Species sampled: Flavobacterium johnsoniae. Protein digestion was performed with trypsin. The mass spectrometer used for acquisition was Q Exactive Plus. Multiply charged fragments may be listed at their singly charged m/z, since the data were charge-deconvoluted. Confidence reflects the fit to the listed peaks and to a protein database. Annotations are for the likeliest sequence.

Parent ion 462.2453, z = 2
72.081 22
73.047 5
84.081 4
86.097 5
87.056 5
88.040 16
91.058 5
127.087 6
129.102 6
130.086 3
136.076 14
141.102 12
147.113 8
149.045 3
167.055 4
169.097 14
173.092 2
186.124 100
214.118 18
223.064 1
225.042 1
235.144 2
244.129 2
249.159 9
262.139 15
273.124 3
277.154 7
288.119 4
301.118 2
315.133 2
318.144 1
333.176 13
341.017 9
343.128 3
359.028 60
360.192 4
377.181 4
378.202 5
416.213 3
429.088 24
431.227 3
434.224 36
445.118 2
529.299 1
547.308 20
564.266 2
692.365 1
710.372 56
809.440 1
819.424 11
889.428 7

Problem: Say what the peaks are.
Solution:
  147.113 y1
  547.308 y5
  710.372 y6
  809.440 y7
  214.118 b2
  377.181 b3
  129.102 y1-H2O
  130.086 y1-NH3
  529.299 y5-H2O
  692.365 y6-H2O
  87.056 a1
  186.124 a2
  72.081 imm. V
  84.081 imm. K-NH3
  86.097 imm. L/I
  136.076 imm. Y

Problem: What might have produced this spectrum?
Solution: NVYELSAK (0.90); NVYLESAK (0.05)

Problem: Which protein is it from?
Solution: alpha-L-rhamnosidase (BKM63_19755, A0A1J7C3B8), residues 237 to 244.

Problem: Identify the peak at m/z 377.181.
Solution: The ion observed at m/z 377.181 is b3. It represents the first 3 residues (NVY), charge 1+.

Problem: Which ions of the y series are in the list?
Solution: y1, y5, y6 and y7.